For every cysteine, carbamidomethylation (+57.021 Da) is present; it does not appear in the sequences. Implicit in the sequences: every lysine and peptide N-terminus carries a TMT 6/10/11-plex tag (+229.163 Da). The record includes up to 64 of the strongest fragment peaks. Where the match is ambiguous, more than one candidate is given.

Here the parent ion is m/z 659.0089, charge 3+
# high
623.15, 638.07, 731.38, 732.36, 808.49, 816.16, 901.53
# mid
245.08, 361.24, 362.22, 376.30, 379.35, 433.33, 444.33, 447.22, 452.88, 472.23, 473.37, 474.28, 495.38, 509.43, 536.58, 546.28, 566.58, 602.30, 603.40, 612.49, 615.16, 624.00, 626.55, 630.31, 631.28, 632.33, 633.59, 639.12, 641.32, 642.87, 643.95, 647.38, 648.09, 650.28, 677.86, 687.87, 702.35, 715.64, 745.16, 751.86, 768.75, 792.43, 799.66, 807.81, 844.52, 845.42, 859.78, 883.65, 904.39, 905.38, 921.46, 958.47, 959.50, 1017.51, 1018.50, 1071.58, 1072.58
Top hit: GCVNPM[Oxidation]INIEQLWR [99%]
Modifications: oxidation on M6; Elemental formula: C83[13C]4H140N23[15N]O24S2; Mass error: +1.5 ppm; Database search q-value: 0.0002; Organism: Homo sapiens; Order taken from the database: N4-M6, W13-R14
Fragment annotation: 623.15 -> b9++, 731.38 -> y5, 732.36 -> y5 isotope, 361.24 -> y2, 509.43 -> b7++, 958.47 -> y7, 566.58 -> b8++, 807.81 -> b12++, 602.30 -> y4, 546.28 -> b3, 845.42 -> y13++, 632.33 -> a4, 844.52 -> y6, 447.22 -> b2, 1071.58 -> y8, 904.39 -> b6, 474.28 -> y3, 715.64 -> y11++, 362.22 -> y2 isotope, 1017.51 -> b7, 536.58 -> y8++

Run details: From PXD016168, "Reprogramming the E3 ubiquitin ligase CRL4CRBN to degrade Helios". The sample was sourced from Homo sapiens. Recorded for this sample: run type: fraction series; strain: Jurkat; material: cells; health: T-cell acute lymphoblastic leukemia cell line; time: 4 hours; tmt channels: vehicle (DMSO) x3, ALV1 1 µM, ALV2 1 µM; fraction: 4. Proteins were cut into peptides with trypsin. Note that the data were acquired on Orbitrap Fusion Lumos with CID fragmentation. The fragment scans are low resolution (about ±0.5 m/z).